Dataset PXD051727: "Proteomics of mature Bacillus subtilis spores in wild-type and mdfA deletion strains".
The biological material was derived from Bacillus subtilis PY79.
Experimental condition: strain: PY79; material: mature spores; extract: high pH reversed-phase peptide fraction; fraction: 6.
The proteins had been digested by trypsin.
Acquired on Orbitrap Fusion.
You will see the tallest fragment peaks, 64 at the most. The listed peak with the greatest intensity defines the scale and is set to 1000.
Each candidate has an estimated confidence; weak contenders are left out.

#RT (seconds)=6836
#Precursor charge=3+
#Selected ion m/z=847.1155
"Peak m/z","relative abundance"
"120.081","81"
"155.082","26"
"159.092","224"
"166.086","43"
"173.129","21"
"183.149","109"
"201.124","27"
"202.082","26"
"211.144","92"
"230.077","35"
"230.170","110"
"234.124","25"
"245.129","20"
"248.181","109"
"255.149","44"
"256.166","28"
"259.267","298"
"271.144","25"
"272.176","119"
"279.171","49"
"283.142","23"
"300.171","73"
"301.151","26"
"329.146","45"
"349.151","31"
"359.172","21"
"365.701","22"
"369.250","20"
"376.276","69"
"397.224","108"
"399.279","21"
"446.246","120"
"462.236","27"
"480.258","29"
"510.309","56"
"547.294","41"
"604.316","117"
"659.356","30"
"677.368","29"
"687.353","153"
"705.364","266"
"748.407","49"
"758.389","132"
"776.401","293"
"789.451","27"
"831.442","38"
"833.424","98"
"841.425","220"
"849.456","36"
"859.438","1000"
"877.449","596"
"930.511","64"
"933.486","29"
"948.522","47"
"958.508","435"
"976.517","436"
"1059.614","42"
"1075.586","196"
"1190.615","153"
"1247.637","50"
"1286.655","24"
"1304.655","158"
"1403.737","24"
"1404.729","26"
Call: [TMT6plex]-TDTGTATVVDGGVLSNFPIWLF (near certain)
Chemical formula: C115[13C]4H180N25[15N]O35
Calculated monoisotopic mass: 2538.3209 Da
Share of listed intensity explained: 81%
Bonds covered: 14 of 21
Protein: Uncharacterized protein YqhO (yqhO, P54513)
Cleavage: one end was not made by the enzyme
Residues the ladder does not order: T1-D2, L14-W20
Annotation:
m/z 120.081: immonium F
m/z 159.092: immonium W
m/z 166.086: y1
m/z 173.129: TV-CO internal
m/z 183.149: PI-CO internal
m/z 201.124: TV internal
m/z 202.082: SN internal
m/z 211.144: PI internal
m/z 230.077: DGG internal
m/z 230.170: whole tag
m/z 245.129: FP internal
m/z 272.176: IW-CO internal
m/z 279.171: y2
m/z 300.171: IW internal
m/z 329.146: VDGG internal
m/z 349.151: SNF internal
m/z 359.172: NFP internal
m/z 397.224: PIW internal
m/z 446.246: b2
m/z 462.236: LSNF internal
m/z 510.309: PIWL internal
m/z 547.294: b3
m/z 604.316: b4
m/z 677.368: a5
m/z 687.353: b5-H2O
m/z 705.364: b5
m/z 748.407: a6
m/z 758.389: b6-H2O
m/z 776.401: b6
m/z 849.456: a7
m/z 859.438: b7-H2O
m/z 877.449: b7
m/z 948.522: a8
m/z 958.508: b8-H2O
m/z 976.517: b8
m/z 1075.586: b9
m/z 1190.615: b10
m/z 1247.637: b11
m/z 1286.655: b12-H2O
m/z 1304.655: b12
m/z 1403.737: b13
m/z 1404.729: b13 M+1